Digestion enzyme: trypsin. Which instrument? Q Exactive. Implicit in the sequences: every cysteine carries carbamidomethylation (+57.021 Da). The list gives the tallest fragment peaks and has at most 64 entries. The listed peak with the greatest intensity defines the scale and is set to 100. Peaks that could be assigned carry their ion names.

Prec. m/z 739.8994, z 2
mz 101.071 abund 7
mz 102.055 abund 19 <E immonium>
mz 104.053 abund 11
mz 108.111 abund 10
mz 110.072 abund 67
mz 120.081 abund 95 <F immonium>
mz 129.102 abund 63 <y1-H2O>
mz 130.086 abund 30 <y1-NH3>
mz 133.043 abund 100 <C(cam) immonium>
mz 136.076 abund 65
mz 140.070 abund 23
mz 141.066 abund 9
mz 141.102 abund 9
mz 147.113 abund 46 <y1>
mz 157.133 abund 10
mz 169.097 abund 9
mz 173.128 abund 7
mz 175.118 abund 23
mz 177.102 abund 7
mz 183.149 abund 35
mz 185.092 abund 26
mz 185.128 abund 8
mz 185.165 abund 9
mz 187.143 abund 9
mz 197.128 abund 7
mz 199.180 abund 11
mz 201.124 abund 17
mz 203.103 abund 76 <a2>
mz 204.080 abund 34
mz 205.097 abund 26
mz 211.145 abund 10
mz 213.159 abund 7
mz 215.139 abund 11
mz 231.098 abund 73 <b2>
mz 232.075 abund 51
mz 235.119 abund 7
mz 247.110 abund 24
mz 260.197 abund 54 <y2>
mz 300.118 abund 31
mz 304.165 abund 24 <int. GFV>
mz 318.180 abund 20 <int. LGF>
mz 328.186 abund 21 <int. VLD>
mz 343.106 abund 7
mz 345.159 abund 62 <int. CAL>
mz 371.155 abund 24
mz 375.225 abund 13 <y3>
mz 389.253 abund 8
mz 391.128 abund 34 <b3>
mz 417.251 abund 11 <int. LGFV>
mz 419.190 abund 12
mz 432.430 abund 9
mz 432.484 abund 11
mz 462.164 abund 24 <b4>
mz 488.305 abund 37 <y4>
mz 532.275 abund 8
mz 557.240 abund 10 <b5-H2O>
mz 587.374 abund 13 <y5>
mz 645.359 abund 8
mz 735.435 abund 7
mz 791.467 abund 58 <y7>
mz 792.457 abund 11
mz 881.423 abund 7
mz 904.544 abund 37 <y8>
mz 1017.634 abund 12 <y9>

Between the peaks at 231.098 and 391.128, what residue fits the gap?
Taking the difference yields 160.030, in agreement with cysteine (C) with carbamidomethylation, residue mass 160.031.

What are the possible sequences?
TECALLGFVLDLK [near certain]

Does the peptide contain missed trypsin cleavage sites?
None were missed.